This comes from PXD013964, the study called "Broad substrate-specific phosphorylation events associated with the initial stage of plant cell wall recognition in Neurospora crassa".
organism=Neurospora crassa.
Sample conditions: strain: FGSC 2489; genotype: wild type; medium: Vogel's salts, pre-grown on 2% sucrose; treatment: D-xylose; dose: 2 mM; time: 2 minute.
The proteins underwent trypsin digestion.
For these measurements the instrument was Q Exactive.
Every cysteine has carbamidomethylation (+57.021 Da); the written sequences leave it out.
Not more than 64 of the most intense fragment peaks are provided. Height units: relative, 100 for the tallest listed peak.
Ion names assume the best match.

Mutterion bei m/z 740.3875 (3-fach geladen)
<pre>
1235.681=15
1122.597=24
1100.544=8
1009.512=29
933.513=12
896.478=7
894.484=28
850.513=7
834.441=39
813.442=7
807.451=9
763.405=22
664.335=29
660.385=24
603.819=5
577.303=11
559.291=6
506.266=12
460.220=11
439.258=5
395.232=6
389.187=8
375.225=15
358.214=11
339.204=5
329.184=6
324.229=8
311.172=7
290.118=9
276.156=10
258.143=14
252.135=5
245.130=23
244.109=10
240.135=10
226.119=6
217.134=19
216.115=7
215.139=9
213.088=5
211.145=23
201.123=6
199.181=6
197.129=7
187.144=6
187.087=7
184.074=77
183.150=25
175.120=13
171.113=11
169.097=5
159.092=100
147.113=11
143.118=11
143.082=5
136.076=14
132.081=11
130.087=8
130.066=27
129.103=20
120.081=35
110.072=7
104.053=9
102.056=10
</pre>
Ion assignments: 147.113: y(1), 276.156: y(2), 375.225: y(3), 506.266: y(4), 577.303: y(5), 664.335: y(6), 763.405: y(7), 834.441: y(8), 933.513: y(9), 169.097: b(2), 813.442: b(8), 1100.544: b(11), 129.103: y(1)-H2O, 130.087: y(1)-NH3, 258.143: y(2)-H2O, 130.066: y(2)-NH3 2+, 559.291: y(5)-H2O, 252.135: b(3)-H2O, 896.478: b(9)-H2O, 290.118: int(SAM), 329.184: int(AVSA), 389.187: int(VSAM), 102.056: E immonium, 104.053: M immonium, 159.092: W immonium
Candidates: {"APTITSLETEGWVAVSAMVEK": "90%"}
Molecular formula: C98H159N23O33S
Mass error: +9.7 ppm
Matched intensity: 43%
Bonds covered: 12 of 20
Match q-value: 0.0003
Protein: ATP phosphoribosyltransferase (his-2, Q7SDF1)